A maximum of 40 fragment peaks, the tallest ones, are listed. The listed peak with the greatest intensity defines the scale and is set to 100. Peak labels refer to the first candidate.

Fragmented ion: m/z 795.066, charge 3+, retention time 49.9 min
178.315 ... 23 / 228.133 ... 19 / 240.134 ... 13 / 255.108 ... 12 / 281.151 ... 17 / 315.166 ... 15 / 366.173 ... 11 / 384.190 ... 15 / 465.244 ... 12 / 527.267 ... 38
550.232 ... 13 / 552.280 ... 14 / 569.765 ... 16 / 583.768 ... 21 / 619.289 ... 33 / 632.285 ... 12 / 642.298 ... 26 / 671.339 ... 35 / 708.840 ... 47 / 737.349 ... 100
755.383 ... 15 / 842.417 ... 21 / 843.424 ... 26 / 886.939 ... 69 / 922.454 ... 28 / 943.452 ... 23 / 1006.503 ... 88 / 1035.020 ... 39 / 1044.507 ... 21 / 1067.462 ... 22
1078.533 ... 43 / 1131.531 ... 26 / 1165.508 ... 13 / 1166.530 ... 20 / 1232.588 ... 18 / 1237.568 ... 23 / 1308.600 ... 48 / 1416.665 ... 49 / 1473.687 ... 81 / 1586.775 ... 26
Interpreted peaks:
228.13	b3
240.13	int PAA
315.17	b4
527.27	y5
642.30	y6
708.84	y14^2
737.35	y15^2
755.38	y7
842.42	y8
843.42	y17^2
886.94	y18^2
922.45	y19^2
943.45	y9
1006.50	y21^2
1035.02	y22^2
1044.51	y10
1078.53	y23^2
1131.53	y11
1232.59	y12
1416.67	y14
1473.69	y15
1586.78	y16
Likeliest peptide: GAVSGPAASVIGPSTSTTSLN(deam)GTHGR
Probability correct: 0.99
Mods: deamidation on N21; Formula: C98H163N31O38; Explained intensity: 70%; Backbone bonds with an ion: 17 of 25; Neutral mass: 2382.176 Da

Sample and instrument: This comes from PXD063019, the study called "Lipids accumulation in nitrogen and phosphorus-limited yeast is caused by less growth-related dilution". Organisms in this study: Yarrowia lipolytica and Rhodotorula toruloides. Peptides were generated by digestion with trypsin. The data were collected using HCD fragmentation.